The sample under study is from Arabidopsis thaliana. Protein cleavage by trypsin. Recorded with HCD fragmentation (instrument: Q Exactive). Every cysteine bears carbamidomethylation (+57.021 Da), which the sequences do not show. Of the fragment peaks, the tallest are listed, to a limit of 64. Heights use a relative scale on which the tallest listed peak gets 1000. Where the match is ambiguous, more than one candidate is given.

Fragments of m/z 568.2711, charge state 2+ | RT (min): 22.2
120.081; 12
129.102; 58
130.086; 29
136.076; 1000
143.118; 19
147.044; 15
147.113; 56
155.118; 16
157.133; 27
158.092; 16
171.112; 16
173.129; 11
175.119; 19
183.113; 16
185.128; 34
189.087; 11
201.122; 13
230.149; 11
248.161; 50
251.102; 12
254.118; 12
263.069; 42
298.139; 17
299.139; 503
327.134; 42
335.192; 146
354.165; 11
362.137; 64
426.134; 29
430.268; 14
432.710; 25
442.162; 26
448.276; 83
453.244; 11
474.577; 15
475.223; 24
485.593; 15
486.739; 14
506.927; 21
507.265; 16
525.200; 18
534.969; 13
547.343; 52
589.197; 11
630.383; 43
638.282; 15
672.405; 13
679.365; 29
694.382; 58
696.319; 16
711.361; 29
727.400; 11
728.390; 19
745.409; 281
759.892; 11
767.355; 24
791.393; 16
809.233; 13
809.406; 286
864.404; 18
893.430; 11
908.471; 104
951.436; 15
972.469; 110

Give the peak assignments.
147.113 y1 +K, 248.161 y2 +T, 335.192 y3 +S, 448.276 y4 +L, 547.343 y5 +V, 694.382 y6 +M[+15.9949], 809.406 y7 +D, 972.469 y8 +Y, 486.739 y8²⁺, 327.134 b2 +YY, 442.162 b3 +D, 589.197 b4 +M[+15.9949], 129.102 y1-H2O, 130.086 y1-NH3, 230.149 y2-H2O, 430.268 y4-H2O, 630.383 y6-CH4SO, 745.409 y7-CH4SO, 791.393 y7-H2O, 908.471 y8-CH4SO, 525.200 b4-CH4SO, 299.139 a2, 173.129 int LS-CO, 183.113 int LS-H2O, 189.087 int ST, 201.122 int LS, 263.069 int DM[+15.9949], 362.137 int DM[+15.9949]V, 426.134 int YDM[+15.9949], 475.223 int DM[+15.9949]VL, 136.076 imm(Y)

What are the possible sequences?
YYDM[+15.9949]VLSTK, probability 99%

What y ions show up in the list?
y1, y2, y3, y4, y5, y6, y7 and y8.

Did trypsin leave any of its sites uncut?
Zero missed sites.

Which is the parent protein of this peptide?
Photosynthetic NDH subunit of subcomplex B 1, chloroplastic (PNSB1, Q9S9N6), residues 195 to 203; number of other genes with the same peptide: 2.

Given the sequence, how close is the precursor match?
Compared with the calculated m/z (568.2706), the error amounts to +0.8 ppm.